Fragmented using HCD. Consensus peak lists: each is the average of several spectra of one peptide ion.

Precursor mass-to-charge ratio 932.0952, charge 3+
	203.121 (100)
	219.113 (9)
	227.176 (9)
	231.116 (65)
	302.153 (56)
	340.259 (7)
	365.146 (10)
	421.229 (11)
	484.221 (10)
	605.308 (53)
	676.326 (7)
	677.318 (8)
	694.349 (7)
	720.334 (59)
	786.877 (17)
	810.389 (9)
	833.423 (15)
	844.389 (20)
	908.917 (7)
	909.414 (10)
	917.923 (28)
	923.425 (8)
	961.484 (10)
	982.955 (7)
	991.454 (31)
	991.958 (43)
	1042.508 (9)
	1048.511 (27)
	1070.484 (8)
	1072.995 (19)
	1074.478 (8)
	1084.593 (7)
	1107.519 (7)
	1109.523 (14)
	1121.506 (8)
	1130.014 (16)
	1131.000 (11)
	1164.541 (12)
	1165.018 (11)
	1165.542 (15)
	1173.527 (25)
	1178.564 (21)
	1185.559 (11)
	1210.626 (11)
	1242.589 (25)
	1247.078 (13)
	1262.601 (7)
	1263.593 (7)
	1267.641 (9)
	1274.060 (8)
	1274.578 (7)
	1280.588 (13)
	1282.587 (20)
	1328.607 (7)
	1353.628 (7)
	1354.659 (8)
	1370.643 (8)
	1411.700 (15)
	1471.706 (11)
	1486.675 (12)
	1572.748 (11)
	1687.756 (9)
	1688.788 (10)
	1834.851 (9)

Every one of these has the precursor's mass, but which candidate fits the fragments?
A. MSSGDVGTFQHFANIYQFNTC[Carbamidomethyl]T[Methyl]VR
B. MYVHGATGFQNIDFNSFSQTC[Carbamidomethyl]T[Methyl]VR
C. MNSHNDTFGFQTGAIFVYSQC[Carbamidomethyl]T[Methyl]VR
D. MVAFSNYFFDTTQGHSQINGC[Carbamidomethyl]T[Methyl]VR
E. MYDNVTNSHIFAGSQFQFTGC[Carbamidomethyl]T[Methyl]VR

Answer: D
Matched b and y ion counts: 2 for A, 1 for B, 3 for C, 23 for D and 1 for E.

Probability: 0.99
Fragment assignments: 720.334 y6+, 833.423 y7+, 961.484 y8+, 1048.511 y9+, 1185.559 y10+, 1242.589 y11+, 1370.643 y12+, 1471.706 y13+, 1572.748 y14+, 786.877 y14++, 1687.756 y15+, 844.389 y15++, 1834.851 y16+, 917.923 y16++, 991.454 y17++, 1072.995 y18++, 1130.014 y19++, 1173.527 y20++, 1247.078 y21++, 1282.587 y22++, 231.116 b2+, 302.153 b3+, 1107.519 b9+, 1353.628 y12-NH3+, 677.318 y12-NH3++, 909.414 y16-NH3++, 982.955 y17-NH3++, 1121.506 y19-NH3++, 1164.541 y20-H2O++, 1165.018 y20-NH3++, 1274.060 y22-NH3++, 203.121 a2+, 219.113 int. AF, 365.146 int. SNY, 991.958 y17++ isotope, 1274.578 y22-NH3++ isotope